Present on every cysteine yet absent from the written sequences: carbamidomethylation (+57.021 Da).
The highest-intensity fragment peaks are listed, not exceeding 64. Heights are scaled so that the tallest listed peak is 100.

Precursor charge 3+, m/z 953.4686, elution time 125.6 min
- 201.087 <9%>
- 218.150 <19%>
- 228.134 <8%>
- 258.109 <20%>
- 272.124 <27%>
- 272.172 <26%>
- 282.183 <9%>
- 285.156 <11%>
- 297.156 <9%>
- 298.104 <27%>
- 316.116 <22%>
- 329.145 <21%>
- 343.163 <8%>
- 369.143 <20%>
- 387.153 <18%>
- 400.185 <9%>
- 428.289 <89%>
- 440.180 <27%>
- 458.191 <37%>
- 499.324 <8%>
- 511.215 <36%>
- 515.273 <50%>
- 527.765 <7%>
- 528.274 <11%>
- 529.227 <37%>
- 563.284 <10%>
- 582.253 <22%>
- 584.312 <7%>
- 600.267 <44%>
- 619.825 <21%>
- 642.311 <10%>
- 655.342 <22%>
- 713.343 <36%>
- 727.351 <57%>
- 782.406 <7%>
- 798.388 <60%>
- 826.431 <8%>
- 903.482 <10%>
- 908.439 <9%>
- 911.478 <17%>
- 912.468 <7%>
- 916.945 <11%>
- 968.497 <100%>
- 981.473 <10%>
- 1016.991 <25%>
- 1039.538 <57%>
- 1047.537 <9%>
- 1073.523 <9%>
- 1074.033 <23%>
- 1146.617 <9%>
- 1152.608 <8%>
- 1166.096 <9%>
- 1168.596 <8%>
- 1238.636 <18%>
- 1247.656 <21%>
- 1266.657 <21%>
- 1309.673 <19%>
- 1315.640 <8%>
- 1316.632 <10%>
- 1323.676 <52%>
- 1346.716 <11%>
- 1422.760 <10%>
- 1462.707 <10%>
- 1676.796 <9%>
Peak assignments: b2+ = 201.087, y2+ = 218.150, internal ADA = 258.109, internal GVD = 272.124, internal APL = 282.183, internal AAAA = 285.156, b3-H2O+ = 298.104, b3+ = 316.116, internal ADAA = 329.145, b4-H2O+ = 369.143, b4+ = 387.153, y4+ = 428.289, b5-H2O+ = 440.180, b5+ = 458.191, y5+ = 499.324, b6-H2O+ = 511.215, b6+ = 529.227, b7-H2O+ = 582.253, b7+ = 600.267, b8+ = 713.343, b9+ = 826.431, y9+ = 903.482, y17-NH3++ = 908.439, y17++ = 916.945, y18++ = 981.473, y19++ = 1016.991, y20++ = 1073.523, y20++ isotope = 1074.033, y11+ = 1168.596, y12+ = 1315.640, y13+ = 1462.707, y15+ = 1676.796
Best candidate: EADAAAALIAEGVDVFM[Oxidation]QHTDSTAPLAK - secure
Precursor error: +1.3 ppm
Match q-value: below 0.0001
Source protein: Nucleoside-binding protein (Pden_1766, A1B2W9)
Location: 198-225

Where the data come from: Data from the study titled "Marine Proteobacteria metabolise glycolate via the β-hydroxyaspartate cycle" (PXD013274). The sample comes from Paracoccus denitrificans PD1222. Recorded for this sample: strain: PD1222; material: cells; time: mid-exponential phase; extract: SDS lysate, tryptic peptides (SP3). The peptides result from digestion with trypsin. Spectra were acquired on Q Exactive.